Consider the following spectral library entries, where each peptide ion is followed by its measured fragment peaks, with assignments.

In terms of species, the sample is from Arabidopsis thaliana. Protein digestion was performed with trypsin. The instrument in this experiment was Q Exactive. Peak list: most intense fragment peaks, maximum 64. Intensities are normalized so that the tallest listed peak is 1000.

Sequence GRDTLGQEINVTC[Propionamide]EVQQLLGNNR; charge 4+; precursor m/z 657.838
<peaks>
300.126;86
375.213;136
405.143;97 (int TC[Propionamide]E)
429.207;143 (b8++)
446.278;70
460.228;626 (y4)
462.752;76
474.260;135
504.211;48 (int VTC[Propionamide]E)
537.269;84
539.286;67
543.285;196 (b5)
556.289;43 (y5-NH3)
573.316;771 (y5)
578.291;46
583.298;104 (b11-H2O++)
587.315;310
592.313;168 (b11++)
600.312;142 (b6)
623.319;47
633.822;57 (b12-H2O++)
644.339;876
660.334;219
686.400;469 (y6)
700.384;73
714.360;54 (y12-H2O++)
717.326;43
722.368;57
728.373;371 (b7)
741.865;46
756.408;206
757.426;100
773.427;195
785.396;97
794.385;63 (b14++)
797.428;103 (y7-NH3)
814.456;475 (y7)
829.422;212 (a8)
857.416;1000 (b8)
871.465;158
887.464;80
890.474;48
907.469;61
925.488;136 (y8-NH3)
942.515;525 (y8)
970.496;307 (b9)
986.496;312
1001.483;54
1024.558;49 (y9-NH3)
1041.584;255 (y9)
1068.524;46
1084.545;400 (b10)
1102.570;94
1153.603;70 (y10-NH3)
1155.616;129 (a11)
1165.589;60 (b11-H2O)
1170.630;184 (y10)
1181.594;136
1183.606;229 (b11)
1198.609;125
1266.645;68 (b12-H2O)
1284.653;91 (b12)
1344.676;218 (y11)
1445.723;193 (y12)
</peaks>
Estimated probability: 0.90